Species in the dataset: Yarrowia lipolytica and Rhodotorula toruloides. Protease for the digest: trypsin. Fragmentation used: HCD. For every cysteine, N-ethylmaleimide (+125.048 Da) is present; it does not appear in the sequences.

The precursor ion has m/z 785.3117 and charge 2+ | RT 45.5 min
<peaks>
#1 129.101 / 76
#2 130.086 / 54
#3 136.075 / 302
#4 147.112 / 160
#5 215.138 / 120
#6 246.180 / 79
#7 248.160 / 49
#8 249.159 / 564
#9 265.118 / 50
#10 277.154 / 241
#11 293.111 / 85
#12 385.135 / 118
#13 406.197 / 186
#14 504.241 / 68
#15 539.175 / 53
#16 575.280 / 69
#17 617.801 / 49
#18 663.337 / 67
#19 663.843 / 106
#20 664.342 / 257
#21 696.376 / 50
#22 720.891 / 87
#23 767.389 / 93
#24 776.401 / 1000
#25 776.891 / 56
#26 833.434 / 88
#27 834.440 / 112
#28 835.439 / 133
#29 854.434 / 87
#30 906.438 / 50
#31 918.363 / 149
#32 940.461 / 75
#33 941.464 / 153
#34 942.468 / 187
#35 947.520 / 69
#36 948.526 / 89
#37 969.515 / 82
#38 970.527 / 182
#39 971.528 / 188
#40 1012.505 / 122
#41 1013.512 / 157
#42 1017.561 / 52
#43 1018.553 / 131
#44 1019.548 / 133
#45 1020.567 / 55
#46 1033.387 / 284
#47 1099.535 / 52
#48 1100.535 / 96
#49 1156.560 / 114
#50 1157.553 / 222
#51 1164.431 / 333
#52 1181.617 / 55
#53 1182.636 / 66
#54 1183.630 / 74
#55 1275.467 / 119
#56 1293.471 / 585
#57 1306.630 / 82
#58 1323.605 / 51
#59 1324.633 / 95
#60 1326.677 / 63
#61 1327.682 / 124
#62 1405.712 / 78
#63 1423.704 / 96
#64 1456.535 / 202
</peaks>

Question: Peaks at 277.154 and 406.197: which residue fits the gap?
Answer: gap=129.043; residue=glutamate (E); residue mass=129.043

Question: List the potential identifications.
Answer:
1) IYEMDCDANENK, 99%

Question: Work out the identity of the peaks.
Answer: 147.112 = y_1 | 504.241 = y_4 | 575.280 = y_5 | 918.363 = y_7 | 1033.387 = y_8 | 1164.431 = y_9 | 1293.471 = y_10 | 1456.535 = y_11 | 277.154 = b_2 | 406.197 = b_3 | 129.101 = y_1-H2O | 130.086 = y_1-NH3 | 1275.467 = y_10-H2O | 249.159 = a_2 | 136.075 = immonium Y